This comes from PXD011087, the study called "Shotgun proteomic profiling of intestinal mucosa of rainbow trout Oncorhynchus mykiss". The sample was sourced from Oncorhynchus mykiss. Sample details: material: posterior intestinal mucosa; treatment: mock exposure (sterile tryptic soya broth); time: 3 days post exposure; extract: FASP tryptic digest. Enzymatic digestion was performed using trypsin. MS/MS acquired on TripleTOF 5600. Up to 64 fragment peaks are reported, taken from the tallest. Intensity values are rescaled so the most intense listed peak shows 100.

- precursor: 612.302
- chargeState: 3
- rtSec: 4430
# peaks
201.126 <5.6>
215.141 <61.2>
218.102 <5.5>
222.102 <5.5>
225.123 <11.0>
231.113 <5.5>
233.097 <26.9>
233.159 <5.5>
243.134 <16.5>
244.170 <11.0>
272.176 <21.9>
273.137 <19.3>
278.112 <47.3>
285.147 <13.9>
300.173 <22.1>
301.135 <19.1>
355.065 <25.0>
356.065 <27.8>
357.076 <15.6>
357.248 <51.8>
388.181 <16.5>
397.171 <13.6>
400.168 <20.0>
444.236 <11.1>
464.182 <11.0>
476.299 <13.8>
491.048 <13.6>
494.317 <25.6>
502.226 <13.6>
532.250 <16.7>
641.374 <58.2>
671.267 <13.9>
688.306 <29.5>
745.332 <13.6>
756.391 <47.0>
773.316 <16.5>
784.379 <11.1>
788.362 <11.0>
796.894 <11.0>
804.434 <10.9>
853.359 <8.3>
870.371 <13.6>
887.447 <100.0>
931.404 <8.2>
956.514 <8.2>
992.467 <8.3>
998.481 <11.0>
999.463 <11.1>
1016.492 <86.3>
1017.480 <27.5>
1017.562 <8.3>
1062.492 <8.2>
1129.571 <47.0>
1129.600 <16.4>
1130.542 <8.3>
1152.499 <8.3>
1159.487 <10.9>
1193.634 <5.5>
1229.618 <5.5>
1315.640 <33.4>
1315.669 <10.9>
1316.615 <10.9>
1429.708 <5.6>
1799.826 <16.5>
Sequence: ELYNWLEMDFHPLK
Conf.: very high
Elemental formula: C87H123N19O23S; Theoretical neutral mass: 1833.8760 Da; Cleavages seen: 11 of 13; Protein: Eukaryotic translation initiation factor 3 subunit A (EIF3A, A0A8C7SM18); Protein positions: 400-413; Observed mass: 1833.884 Da
Ions assigned: y7+ 887.447 | y8+ 1016.492 | a2+ 215.141 | y5+ 641.374 | y3+ 357.248 | int. YN 278.112 | y6+ 756.391 | y9+ 1129.571 | y10+ 1315.640 | b5-H2O+ 688.306 | y4+ 494.317 | int. WL 300.173 | int. WL-CO 272.176 | b2+ 243.134 | b3-H2O+ 388.181 | y4-H2O+ 476.299 | b4-H2O+ 502.226 | y8-NH3+ 999.463 | b2-H2O+ 225.123 | b12++ 788.362 | y12++ 796.894 | y8-H2O+ 998.481 | b7-NH3+ 931.404 | y11+ 1429.708